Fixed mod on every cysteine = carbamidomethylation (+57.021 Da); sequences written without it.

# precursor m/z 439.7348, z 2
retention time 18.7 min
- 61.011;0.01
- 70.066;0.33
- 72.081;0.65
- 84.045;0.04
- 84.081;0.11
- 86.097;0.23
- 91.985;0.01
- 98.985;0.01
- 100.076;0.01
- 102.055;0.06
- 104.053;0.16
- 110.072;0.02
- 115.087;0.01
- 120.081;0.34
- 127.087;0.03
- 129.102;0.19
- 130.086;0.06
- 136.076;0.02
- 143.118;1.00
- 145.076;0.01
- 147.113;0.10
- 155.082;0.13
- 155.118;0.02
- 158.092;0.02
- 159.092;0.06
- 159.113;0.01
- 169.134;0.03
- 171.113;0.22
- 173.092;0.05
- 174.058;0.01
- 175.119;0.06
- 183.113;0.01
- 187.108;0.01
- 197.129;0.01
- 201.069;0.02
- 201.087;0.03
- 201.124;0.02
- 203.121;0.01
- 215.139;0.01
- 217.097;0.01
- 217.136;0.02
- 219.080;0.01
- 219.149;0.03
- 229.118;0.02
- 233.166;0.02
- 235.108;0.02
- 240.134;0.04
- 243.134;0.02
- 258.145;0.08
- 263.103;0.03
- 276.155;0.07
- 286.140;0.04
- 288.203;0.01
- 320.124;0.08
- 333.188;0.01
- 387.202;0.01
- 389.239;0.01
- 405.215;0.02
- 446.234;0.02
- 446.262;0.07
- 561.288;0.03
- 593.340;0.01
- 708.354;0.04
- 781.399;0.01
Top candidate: AVFDGLEK (confidence 99%)
Modified residues: none; Molecular formula: C40H63N9O13; Calculated monoisotopic mass: 877.4545 Da; Matched intensity: 72%; Protein match: Pyridoxine 5'-phosphate synthase (pdxJ, A0A191W667); Protein's organism: Vibrio anguillarum
Explained peaks: y1 at 147.113 | y2 at 276.155 | y3 at 389.239 | y4 at 446.262 | y5 at 561.288 | y6 at 708.354 | b2 at 171.113 | y1-H2O at 129.102 | y1-NH3 at 130.086 | y2-H2O at 258.145 | a2 at 143.118 | LE-CO internal at 215.139 | FD-CO internal at 235.108 | LE internal at 243.134 | FD internal at 263.103 | DGL internal at 286.140 | FDG internal at 320.124 | V immonium at 72.081 | E-H2O immonium at 84.045 | K-NH3 immonium at 84.081 | L/I immonium at 86.097 | E immonium at 102.055 | F immonium at 120.081

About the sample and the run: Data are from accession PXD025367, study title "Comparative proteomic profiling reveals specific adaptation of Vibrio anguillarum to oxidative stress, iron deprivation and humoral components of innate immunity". The sample originates from Vibrio anguillarum. Cleavage enzyme: trypsin. Fragmentation was carried out by HCD, with Q Exactive as the instrument.